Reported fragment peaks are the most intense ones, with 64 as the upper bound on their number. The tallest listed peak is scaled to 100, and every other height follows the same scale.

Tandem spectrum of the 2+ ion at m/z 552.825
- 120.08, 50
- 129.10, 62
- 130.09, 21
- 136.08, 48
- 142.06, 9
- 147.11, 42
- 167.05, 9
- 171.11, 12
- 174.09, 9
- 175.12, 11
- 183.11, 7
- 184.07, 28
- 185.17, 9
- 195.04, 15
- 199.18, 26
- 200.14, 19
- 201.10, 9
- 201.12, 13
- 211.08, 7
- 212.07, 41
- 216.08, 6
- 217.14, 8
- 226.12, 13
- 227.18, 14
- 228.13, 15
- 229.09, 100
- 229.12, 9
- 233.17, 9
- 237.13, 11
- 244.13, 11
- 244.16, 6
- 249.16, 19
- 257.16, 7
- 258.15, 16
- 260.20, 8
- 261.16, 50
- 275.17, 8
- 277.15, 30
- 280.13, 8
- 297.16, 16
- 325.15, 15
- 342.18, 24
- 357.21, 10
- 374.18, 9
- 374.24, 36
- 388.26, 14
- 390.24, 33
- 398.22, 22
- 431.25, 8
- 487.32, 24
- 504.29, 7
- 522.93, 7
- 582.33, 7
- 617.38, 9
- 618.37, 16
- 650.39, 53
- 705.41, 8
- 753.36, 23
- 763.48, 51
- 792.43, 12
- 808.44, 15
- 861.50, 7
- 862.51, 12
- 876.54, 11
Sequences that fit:
1) NNILYILNK | 0.99
Mods: none; Chemical formula: C51H85N13O14; Explained intensity: 62%; Bonds covered: 7 of 8; Measured neutral mass: 1103.635 Da; Order not shown by the fragments: none
Ion assignments: y1 at 147.11 | y2 at 261.16 | y3 at 374.24 | y4 at 487.32 | y4^2 at 244.16 | y5 at 650.39 | y6 at 763.48 | b2 at 229.09 | b3 at 342.18 | y1-18 at 129.10 | y1-17 at 130.09 | y2-17 at 244.13 | y3-17 at 357.21 | b2-18 at 211.08 | b2-17 at 212.07 | b3-17 at 325.15 | a2 at 201.10 | int. IL-28 at 199.18 | int. NI-28 at 200.14 | int. IL at 227.18 | int. NI at 228.13 | int. LY-28 at 249.16 | int. LY at 277.15 | int. ILY at 390.24 | Y immonium at 136.08
Likely interfering peptide: LFHPEEISSMVLQK (3+, m/z 553.29): y2 at 275.17 | y3 at 388.26 | b3 at 398.22 | y5 at 618.37 | b6 at 753.36 | y7 at 792.43

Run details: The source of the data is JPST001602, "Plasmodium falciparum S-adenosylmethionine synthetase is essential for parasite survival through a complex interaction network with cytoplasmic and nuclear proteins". Digested with trypsin. Fragmentation method: HCD.